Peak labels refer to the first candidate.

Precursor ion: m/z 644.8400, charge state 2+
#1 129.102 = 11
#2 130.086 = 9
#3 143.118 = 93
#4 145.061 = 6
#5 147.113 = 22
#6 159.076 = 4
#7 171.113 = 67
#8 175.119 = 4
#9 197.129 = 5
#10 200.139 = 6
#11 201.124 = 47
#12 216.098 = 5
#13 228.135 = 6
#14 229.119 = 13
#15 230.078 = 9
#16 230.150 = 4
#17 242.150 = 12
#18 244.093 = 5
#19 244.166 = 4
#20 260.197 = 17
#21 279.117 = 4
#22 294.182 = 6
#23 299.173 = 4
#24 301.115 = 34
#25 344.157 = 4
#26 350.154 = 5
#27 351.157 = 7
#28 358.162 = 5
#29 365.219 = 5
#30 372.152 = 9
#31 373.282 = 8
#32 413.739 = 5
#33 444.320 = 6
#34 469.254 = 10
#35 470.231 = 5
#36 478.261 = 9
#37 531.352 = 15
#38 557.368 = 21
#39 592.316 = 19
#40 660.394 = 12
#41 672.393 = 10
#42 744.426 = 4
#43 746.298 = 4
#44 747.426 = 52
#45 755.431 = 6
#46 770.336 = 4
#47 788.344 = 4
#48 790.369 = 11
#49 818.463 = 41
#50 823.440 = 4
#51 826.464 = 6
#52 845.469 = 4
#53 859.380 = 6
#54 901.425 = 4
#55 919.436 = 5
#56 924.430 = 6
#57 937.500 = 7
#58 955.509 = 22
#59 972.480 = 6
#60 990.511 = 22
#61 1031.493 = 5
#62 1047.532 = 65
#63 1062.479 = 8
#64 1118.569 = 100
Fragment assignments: 1118.569: y11 | 143.118: a2 | 171.113: b2 | 1047.532: y10 | 747.426: y7 | 818.463: y8 | 301.115: internal AGD(cam) | 990.511: y9 | 147.113: y1 | 260.197: y2 | 531.352: y5 | 660.394: y6 | 242.150: b3 | 129.102: y1-H2O | 372.152: internal AGD(cam)A | 230.078: internal GD(cam) | 130.086: y1-NH3 | 373.282: y3 | 228.135: internal VAG | 444.320: y4 | 244.093: internal D(cam)A | 216.098: internal D(cam)A-CO | 299.173: b4 | 159.076: internal AS
Sequences that fit:
1. AVAGD(cam)ASESALLK, probable, 90%
Formula: C54H93N15O21
Calculated mass: 1287.6670 Da
Precursor error: -1.2 ppm
Share of listed intensity explained: 66%
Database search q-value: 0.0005
Taxon: Homo sapiens
Observed mass: 1287.665 Da
Order not shown by the fragments: A1-V2

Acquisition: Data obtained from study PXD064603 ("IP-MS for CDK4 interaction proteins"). Sample organism: Homo sapiens. Digested with trypsin. For these measurements the instrument was Orbitrap Fusion Lumos and fragmentation was done by HCD.